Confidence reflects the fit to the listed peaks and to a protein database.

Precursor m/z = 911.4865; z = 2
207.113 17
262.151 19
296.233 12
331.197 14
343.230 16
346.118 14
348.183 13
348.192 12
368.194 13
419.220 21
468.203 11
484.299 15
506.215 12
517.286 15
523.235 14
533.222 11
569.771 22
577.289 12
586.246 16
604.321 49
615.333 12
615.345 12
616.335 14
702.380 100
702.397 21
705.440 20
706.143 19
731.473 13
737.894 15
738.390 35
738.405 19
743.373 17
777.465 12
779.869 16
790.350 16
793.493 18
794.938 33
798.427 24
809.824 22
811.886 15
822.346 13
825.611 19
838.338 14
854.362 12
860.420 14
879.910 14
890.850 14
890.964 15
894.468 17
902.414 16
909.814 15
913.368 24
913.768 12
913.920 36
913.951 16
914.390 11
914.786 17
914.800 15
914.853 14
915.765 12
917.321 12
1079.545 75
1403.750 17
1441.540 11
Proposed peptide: SFLAPVKPVNFVSSSSR
Estimated probability: 90%
PTMs: none
Share of listed intensity explained: 30%
Annotation:
207.113 → a2
262.151 → y2
348.192 → b3
419.220 → b4
506.215 → y5-NH3
523.235 → y5
604.321 → y11++
615.345 → b6
702.380 → y13++
737.894 → y14++
1079.545 → y10
1403.750 → y13

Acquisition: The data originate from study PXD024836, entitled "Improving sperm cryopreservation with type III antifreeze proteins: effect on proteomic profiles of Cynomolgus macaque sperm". Recorded for this sample: organism: Macaca fascicularis; material: sperm. The peptides result from digestion with trypsin. Instrument for these spectra: timsTOF Pro.